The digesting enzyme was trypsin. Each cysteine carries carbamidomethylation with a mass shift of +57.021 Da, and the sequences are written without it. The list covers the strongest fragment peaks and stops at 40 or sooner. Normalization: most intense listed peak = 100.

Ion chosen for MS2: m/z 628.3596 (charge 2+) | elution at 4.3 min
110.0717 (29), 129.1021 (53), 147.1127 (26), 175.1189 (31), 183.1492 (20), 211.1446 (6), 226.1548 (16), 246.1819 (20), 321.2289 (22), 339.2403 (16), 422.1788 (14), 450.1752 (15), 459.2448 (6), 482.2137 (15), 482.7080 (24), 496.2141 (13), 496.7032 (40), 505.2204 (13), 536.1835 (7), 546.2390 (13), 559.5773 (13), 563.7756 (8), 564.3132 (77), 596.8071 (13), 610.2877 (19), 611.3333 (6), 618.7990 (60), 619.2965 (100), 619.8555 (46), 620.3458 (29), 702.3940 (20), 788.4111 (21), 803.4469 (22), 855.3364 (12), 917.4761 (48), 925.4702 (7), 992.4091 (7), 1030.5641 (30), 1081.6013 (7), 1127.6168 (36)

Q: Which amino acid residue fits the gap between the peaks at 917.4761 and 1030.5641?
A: For a gap of 113.0880, the match is leucine or isoleucine (L/I), with residue mass 113.0841.

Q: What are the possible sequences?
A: KPINTSSPQKR (0.99)

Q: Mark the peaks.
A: 175.1189 (y1) | 226.1548 (b2) | 321.2289 (b3-H2O) | 339.2403 (b3) | 459.2448 (y8++) | 564.3132 (y10++) | 702.3940 (y6) | 917.4761 (y8) | 1030.5641 (y9) | 1081.6013 (b10) | 1127.6168 (y10)